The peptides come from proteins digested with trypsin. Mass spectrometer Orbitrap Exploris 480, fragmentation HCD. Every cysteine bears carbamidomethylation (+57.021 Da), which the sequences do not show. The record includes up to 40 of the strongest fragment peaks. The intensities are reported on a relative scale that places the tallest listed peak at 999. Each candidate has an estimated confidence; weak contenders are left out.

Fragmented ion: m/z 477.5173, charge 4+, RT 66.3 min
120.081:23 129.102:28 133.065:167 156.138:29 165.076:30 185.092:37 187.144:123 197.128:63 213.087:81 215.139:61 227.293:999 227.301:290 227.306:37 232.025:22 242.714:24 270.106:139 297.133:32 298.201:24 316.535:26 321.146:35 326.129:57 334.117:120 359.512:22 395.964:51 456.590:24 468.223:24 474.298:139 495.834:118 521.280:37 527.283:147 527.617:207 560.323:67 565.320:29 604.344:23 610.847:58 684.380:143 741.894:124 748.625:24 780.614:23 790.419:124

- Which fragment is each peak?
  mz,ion
565.320,y5
474.298,y8 2+ +LRI
316.535,y8 3+
560.323,y10 2+ +GD
610.847,y11 2+ +T
684.380,y12 2+ +F
456.590,y12 3+
741.894,y13 2+ +D
790.419,y14 2+ +P
527.283,y14 3+
215.139,b2 +IT
197.128,b2-H2O
187.144,a2
120.081,imm(F)
527.617,y14 3+ isotope

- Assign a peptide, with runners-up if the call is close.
  ITLPDFTGDLRIPHVGR
P(correct): 0.99

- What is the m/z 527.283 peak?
  m/z 527.283 is identified as y14 3+, representing the last 14 residues (PDFTGDLRIPHVGR), charge 3+.

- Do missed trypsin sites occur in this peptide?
  Missed cleavages: 1; C-terminal to R11.

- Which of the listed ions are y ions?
  y5, y8, y10, y11, y12, y13 and y14.

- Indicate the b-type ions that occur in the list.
  b2.